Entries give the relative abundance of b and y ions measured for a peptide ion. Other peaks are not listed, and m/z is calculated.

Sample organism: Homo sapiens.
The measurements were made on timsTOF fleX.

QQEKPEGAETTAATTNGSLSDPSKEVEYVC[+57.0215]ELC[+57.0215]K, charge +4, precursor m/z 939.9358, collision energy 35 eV
514.262 29 b4
549.270 58 y4
549.757 100 b10^2
600.275 63 y9^2
600.281 95 b11^2
635.799 93 b12^2
671.318 71 b13^2
709.301 10 y5
772.360 48 y12^2
772.365 46 b15^2
808.369 44 y6
829.387 66 b16^2
868.416 42 b8
878.400 69 y14^2
971.432 51 y7
978.458 57 y16^2
1021.974 57 y17^2
1050.485 52 y18^2
1100.475 56 y8
1107.506 62 y19^2
1158.030 38 y20^2
1199.543 29 y9
1208.554 52 y21^2
1215.075 37 b24^2
1244.073 86 y22^2
1279.591 46 y23^2
1279.596 37 b25^2
1330.115 16 y24^2
1442.676 38 b14

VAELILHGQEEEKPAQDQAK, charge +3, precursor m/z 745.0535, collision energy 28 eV
461.235 41 y4
526.324 38 b5
639.408 19 b6
729.347 41 y13^2
757.384 34 y7
797.876 60 y14^2
885.479 35 y8
886.963 35 b16^2
910.961 100 y16^2
944.476 35 b17^2
967.503 39 y17^2
1032.024 50 y18^2
1044.024 43 b19^2
1067.542 34 y19^2
1090.589 31 b10
1219.632 16 b11
1348.674 44 b12

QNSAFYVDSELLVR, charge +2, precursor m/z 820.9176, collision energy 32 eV
387.271 64 y3
401.178 84 b4
548.246 100 b5
716.430 10 y6
831.457 72 y7
1240.657 59 y10

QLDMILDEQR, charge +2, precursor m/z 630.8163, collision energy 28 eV
303.178 25 y2
357.177 9 b3
432.220 25 y3
488.217 58 b4
547.247 89 y4
601.301 41 b5
660.331 42 y5
714.385 11 b6
773.415 100 y6
904.456 11 y7
1019.483 55 y8
1132.567 19 y9

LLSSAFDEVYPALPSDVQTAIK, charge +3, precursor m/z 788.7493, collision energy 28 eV
432.282 28 y4
472.277 28 b5
479.764 100 y9^2
536.306 20 y10^2
560.340 25 y5
620.351 29 y12^2
659.409 40 y6
701.882 32 y13^2
734.372 5 b7
774.436 8 y7
861.468 21 y8
863.415 8 b8
958.520 64 y9
962.483 19 b9
1069.536 25 y20^2
1071.604 28 y10
1125.546 35 b10
1142.642 33 y11
1239.694 17 y12
1293.636 16 b12
1406.720 16 b13

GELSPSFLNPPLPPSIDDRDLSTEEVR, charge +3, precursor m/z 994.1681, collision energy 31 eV
833.436 47 y7
864.924 85 y15^2
945.468 74 b9
948.463 100 y8
1018.518 98 y18^2
1075.540 69 y19^2
1252.657 58 b12
1341.174 74 y24^2

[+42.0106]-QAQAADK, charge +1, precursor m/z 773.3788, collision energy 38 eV
333.177 40 y3
370.172 36 b3
404.214 37 y4
441.209 100 b4
512.246 37 b5
532.273 53 y5
627.273 39 b6

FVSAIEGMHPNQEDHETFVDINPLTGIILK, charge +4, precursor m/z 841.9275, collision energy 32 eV
247.144 51 b2
334.176 10 b3
373.281 12 y3
405.213 12 b4
427.789 100 y8^2
484.811 54 y9^2
486.365 22 y4
486.734 30 b9^2
518.297 36 b5
535.260 19 b10^2
541.353 38 y10^2
543.386 27 y5
644.434 30 y6
647.340 33 b6
757.518 37 y7
772.458 34 y14^2
854.571 44 y8
961.921 42 b17^2
968.614 17 y9
1035.455 38 b18^2
1142.502 29 b20^2
1148.595 26 y20^2
1196.725 19 y11
1199.044 10 b21^2
1256.066 24 b22^2

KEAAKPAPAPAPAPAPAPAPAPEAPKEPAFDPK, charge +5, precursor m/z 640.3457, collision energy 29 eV
244.166 50 y2
400.219 35 b4
516.795 51 b11^2
528.314 31 b5
600.840 100 b13^2
663.340 51 y12^2
684.885 41 b15^2
747.385 8 y14^2
831.430 22 y16^2
864.494 44 b9
866.949 41 y17^2
1032.584 29 b11
1325.674 22 y12
1396.711 24 y13

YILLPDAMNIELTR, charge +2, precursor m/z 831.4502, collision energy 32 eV
277.155 23 b2
390.239 100 b3
503.323 58 b4
518.293 23 y4
745.420 14 y6
786.440 25 b7
876.461 29 y7
917.480 11 b8
947.498 24 y8
1159.578 35 y10
1272.662 13 y11
1273.650 7 b11
1385.746 13 y12
1386.734 7 b12

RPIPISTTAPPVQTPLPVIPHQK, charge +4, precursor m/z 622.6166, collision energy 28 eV
275.171 30 y2
332.711 100 b6^2
367.245 30 b3
409.748 37 y7^2
412.230 64 y3
509.283 62 y4
514.816 42 y9^2
566.330 41 b11^2
577.382 34 b5
622.367 79 y5
664.414 55 b6
679.893 42 b13^2
721.436 45 y6
727.430 15 y13^2
765.462 31 b7
775.956 60 y14^2
818.488 40 y7
866.509 33 b8
931.572 24 y8
937.547 29 b9
1129.673 32 y10
1356.800 17 y12

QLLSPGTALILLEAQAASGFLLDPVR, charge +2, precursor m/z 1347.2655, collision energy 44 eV
371.240 99 y3
442.266 100 b4
486.267 81 y4
916.525 43 y8
994.593 71 b10
1074.594 63 y10
1220.761 69 b12
1273.690 47 y12
1349.804 48 b13

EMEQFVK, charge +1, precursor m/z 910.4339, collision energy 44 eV
518.192 54 b4
521.308 52 y4
665.260 90 b5
764.328 100 b6
781.391 15 y6